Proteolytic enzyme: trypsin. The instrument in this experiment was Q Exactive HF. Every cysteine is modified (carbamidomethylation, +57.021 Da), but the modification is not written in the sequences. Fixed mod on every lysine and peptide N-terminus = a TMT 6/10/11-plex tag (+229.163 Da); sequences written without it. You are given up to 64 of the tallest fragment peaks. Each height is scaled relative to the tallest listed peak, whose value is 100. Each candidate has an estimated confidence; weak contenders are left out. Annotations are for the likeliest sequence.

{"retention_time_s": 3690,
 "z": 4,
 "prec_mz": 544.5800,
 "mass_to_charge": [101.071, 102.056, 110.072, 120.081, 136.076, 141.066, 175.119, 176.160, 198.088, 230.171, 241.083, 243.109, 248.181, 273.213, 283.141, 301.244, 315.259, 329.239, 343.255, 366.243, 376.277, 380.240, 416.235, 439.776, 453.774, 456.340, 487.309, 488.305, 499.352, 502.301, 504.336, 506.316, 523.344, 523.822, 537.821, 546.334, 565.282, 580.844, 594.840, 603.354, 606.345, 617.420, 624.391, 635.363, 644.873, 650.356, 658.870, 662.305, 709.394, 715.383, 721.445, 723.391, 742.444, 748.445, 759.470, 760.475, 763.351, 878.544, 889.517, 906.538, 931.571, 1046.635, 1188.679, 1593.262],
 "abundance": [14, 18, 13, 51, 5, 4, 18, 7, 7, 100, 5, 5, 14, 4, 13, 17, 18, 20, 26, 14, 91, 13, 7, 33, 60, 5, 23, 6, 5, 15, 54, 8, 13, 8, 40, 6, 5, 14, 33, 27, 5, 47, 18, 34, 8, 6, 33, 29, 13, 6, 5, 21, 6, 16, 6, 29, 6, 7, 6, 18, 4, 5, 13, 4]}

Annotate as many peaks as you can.
376.277: y1, 504.336: y2, 617.420: y3, 499.352: b2, 759.470: b4, 380.240: b4^2, 906.538: b5, 453.774: b5^2, 502.301: b6^2, 537.821: b7^2, 1188.679: b8, 594.840: b8^2, 658.870: b9^2, 723.391: b10^2, 487.309: y2-NH3, 742.444: b4-NH3, 889.517: b5-NH3, 650.356: b9-NH3^2, 878.544: a5, 243.109: NQ internal, 283.141: PAN internal, 101.071: immonium Q, 102.056: immonium E, 120.081: immonium F, 136.076: immonium Y, 230.171: tag ion

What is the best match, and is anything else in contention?
RIPYFPANQEILQK
Confidence: 90%

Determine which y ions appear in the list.
y1, y2 and y3.